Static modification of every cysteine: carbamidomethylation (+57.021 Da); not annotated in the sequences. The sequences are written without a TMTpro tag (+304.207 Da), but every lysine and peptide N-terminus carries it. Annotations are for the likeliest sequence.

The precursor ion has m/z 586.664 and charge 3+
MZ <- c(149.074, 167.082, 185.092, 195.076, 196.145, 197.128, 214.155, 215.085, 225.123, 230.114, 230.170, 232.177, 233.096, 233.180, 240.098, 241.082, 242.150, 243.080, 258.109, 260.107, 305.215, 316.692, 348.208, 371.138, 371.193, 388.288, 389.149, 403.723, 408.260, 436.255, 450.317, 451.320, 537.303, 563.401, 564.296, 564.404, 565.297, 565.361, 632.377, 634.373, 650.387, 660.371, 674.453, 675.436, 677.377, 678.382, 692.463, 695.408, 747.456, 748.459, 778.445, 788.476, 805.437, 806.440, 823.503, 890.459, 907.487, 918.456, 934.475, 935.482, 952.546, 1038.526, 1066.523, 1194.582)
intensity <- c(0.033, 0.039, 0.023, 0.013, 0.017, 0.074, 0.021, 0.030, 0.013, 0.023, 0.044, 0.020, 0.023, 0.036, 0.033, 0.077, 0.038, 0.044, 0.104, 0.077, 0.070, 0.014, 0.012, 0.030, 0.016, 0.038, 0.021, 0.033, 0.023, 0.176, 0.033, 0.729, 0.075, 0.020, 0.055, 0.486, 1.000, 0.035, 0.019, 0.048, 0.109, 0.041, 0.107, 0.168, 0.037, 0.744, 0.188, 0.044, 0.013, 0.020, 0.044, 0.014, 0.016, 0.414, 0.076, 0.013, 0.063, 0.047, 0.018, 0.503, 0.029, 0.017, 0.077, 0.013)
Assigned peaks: 451.320 y1 +K; 564.404 y2 +L; 692.463 y3 +Q; 823.503 y4 +M; 952.546 y5 +E; 436.255 b1 +M; 565.297 b2 +E; 678.382 b3 +L; 806.440 b4 +Q; 935.482 b5 +E; 1066.523 b6 +M; 1194.582 b7 +Q; 674.453 y3-H2O; 675.436 y3-NH3; 660.371 b3-H2O; 918.456 b5-NH3; 408.260 a1; 537.303 a2; 650.387 a3; 778.445 a4; 907.487 a5; 1038.526 a6; 214.155 internal LQ-CO; 230.114 internal QE-CO; 240.098 internal QE-H2O; 242.150 internal LQ; 258.109 internal QE; 260.107 internal MQ; 371.138 internal QEM-H2O; 371.193 internal ELQ; 389.149 internal QEM; 305.215 cleaved tag
Candidate: MELQEMQLK
Chance of being right: 50%
Alternatives: MEIQEMQLK (confidence 50%)
Observed mass: 1756.970 Da

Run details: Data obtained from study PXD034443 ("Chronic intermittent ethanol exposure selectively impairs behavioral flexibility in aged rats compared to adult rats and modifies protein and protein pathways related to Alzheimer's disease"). Organism of origin: Rattus norvegicus. Conditions of this sample: material: hippocampus; time: aged (70 weeks old at start); tmt mix: ethanol gavage and water gavage rats; fraction: 3. The enzyme used for digestion was trypsin. Instrument = Q Exactive HF.